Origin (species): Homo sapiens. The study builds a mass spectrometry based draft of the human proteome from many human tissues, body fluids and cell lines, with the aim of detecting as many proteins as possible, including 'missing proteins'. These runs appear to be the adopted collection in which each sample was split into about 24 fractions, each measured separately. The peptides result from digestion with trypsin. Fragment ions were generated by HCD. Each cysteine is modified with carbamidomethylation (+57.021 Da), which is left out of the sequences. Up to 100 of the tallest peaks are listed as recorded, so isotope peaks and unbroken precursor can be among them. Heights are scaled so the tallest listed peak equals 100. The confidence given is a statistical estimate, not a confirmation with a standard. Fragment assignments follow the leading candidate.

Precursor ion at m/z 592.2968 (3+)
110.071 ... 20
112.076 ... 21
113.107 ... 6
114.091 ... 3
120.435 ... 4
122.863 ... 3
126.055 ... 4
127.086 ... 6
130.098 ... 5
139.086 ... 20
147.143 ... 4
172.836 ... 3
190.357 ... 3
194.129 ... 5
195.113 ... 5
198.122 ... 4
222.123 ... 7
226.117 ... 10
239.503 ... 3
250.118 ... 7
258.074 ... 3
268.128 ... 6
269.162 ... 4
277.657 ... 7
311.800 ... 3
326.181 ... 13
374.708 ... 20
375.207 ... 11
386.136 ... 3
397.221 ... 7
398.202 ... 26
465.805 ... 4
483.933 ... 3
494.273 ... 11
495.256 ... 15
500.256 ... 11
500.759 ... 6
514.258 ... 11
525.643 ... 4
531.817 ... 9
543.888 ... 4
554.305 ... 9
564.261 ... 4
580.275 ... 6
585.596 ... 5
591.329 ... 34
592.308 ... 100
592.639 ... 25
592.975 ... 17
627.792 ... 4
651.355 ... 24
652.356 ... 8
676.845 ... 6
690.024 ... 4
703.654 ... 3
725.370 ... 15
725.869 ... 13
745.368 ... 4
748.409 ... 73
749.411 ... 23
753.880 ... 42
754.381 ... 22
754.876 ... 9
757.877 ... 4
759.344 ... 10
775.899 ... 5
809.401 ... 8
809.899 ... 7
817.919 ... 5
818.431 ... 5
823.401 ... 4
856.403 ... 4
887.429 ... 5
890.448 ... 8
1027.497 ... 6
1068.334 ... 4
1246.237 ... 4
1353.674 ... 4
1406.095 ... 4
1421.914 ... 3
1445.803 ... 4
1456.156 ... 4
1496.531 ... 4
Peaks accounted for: y5 at 554.305 | y5 2+ at 277.657 | y6 at 651.355 | y6 2+ at 326.181 | y7 at 748.409 | y7 2+ at 374.708 | y10 2+ at 500.256 | y13 2+ at 676.845 | y14 2+ at 725.370 | y15 2+ at 753.880 | y16 2+ at 817.919 | y15-NH3 2+ at 745.368 | y16-NH3 2+ at 809.401 | b7-NH3 at 759.344 | int(PP) at 195.113 | int(PQ-CO) at 198.122 | int(PQ) at 226.117 | Imm-H at 110.071 | y7 2+ iso1 at 375.207 | y10 2+ iso1 at 500.759 | y6 iso1 at 652.356 | y14 2+ iso1 at 725.869 | y7 iso1 at 749.411 | y15 2+ iso1 at 754.381 | y15 2+ iso2 at 754.876 | y16-NH3 2+ iso1 at 809.899
Call: (carb)-PQGPPQQGGHPPPPQGR (near certain, 99%)
Error: +1.5 ppm
Source protein: Salivary acidic proline-rich phosphoprotein 1/2 (PRH1, P02810)
Residues: 91-107
Species: Homo sapiens
Measured neutral mass: 1773.869 Da